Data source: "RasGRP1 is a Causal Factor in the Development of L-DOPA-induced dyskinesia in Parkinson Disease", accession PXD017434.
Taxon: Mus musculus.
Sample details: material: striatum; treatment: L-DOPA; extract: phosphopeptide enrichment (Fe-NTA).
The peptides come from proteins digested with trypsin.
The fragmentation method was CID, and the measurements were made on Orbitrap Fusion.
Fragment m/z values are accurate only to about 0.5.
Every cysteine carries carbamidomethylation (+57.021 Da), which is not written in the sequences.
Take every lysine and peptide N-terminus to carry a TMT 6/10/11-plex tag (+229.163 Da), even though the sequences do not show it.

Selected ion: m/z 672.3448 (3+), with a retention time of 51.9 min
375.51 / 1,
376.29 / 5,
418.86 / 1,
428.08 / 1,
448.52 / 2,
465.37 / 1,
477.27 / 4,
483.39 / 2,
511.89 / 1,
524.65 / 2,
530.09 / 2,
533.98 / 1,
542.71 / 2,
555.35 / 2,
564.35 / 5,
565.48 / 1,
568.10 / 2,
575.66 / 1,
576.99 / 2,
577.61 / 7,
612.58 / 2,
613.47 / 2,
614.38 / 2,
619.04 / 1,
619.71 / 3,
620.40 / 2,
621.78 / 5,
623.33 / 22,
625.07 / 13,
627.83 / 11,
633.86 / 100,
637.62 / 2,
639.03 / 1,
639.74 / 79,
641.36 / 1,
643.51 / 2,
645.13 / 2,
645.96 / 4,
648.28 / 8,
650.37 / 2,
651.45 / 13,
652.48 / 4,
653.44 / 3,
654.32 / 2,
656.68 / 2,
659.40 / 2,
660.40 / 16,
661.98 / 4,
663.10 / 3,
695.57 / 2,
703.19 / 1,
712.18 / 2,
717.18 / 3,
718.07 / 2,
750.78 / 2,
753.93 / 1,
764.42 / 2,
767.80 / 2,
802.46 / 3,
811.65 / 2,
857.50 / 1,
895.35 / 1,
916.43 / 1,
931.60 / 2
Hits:
1. ISQHGGSSTS[Phospho]LSSTK (confidence 55%)
2. ISQHGGSS[Phospho]TSLSSTK (confidence 25%)
3. ISQHGGS[Phospho]STSLSSTK (confidence 10%)
4. ISQHGGSST[Phospho]SLSSTK (confidence 5%)
Source protein: Serine/threonine-protein kinase DCLK1 (Dclk1, Q9JLM8) | Position in protein: 346-360 | Species: Mus musculus | Precursor neutral mass: 2014.013 Da
Interpreted peaks, assuming the first: 376.29 y1, 477.27 y2, 542.71 b9++, 564.35 y3, 565.48 y3 M+1, 577.61 b10-H3PO4++, 623.33 y10-H2O++, 633.86 b11-H3PO4++, 639.74 precursor-H3PO4+++, 651.45 y4, 652.48 y4 M+1, 695.57 b4, 764.42 y5